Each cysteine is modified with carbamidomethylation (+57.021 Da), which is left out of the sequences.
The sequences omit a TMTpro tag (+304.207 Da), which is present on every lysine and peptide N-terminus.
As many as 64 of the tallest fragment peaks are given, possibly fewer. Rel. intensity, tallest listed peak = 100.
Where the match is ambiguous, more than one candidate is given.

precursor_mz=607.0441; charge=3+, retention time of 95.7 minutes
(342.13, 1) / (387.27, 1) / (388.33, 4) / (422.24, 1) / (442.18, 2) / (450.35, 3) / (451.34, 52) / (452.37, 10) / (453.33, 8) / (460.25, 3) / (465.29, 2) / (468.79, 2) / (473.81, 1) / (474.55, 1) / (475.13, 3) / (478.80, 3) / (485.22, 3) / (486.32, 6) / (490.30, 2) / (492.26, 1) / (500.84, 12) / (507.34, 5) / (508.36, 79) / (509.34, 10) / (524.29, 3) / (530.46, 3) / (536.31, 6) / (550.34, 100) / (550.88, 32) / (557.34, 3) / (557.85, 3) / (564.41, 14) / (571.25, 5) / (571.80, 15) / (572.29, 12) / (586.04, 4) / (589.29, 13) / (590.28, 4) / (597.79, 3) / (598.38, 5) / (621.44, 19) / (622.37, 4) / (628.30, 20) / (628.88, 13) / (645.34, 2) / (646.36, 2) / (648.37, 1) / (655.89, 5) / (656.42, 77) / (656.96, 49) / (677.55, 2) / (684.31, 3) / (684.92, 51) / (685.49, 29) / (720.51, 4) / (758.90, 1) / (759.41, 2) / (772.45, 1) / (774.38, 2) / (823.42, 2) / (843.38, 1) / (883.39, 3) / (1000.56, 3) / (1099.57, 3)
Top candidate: LPQAELDALLK - favoured, 80% or AVAEPELLAGLK - outside chance, 15%
Another sequence also explains some of the peaks.
Annotated peaks, taking the likeliest candidate: y1 (451.34), y1 isotope (452.37), b6++ (478.80), b7++ (536.31), y2 (564.41), b8++ (571.80), y8++ (589.29), b9++ (628.30), b10++ (684.92)

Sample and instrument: This one is from Streptomyces formicae. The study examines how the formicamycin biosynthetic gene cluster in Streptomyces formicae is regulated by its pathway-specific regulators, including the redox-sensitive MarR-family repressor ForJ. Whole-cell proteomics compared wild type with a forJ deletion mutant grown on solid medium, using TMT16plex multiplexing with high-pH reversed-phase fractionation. Experimental condition: material: whole-cell biomass; medium: SFM agar; time: 5 days growth. Digestion: trypsin. The fragmentation method was CID, and the measurements were made on Orbitrap Eclipse. Expect fragment mass errors of up to 0.5 m/z.